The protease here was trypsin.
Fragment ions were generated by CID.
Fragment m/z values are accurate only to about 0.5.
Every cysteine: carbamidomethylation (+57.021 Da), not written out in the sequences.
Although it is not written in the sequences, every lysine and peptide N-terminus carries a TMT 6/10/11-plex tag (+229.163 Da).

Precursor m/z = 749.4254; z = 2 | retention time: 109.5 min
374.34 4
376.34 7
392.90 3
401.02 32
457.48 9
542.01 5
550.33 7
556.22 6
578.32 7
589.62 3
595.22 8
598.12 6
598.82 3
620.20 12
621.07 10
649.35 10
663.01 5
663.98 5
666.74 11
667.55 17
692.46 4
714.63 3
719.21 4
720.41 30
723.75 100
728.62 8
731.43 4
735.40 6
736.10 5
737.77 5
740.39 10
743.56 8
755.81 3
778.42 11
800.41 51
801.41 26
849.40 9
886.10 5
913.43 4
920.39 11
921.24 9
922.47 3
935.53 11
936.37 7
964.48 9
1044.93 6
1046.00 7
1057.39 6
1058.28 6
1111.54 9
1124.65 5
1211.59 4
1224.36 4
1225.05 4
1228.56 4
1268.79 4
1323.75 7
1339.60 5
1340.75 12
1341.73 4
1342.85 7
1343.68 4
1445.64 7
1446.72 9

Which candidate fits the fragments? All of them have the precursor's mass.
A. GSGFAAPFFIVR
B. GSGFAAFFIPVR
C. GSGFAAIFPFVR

Chosen: A (GSGFAAPFFIVR). Matches (b and y ions) = 13 for A, 11 for B and 11 for C.

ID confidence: 99%
Ions assigned: 778.42 y6, 849.40 y7, 920.39 y8, 1124.65 y10, 1211.59 y11, 374.34 b2, 578.32 b4, 649.35 b5, 720.41 b6, 964.48 b8, 1111.54 b9, 1323.75 b11, 800.41 b7-NH3, 550.33 a4, 692.46 a6, 740.39 prec-H2O²⁺, 801.41 b7-NH3 isotope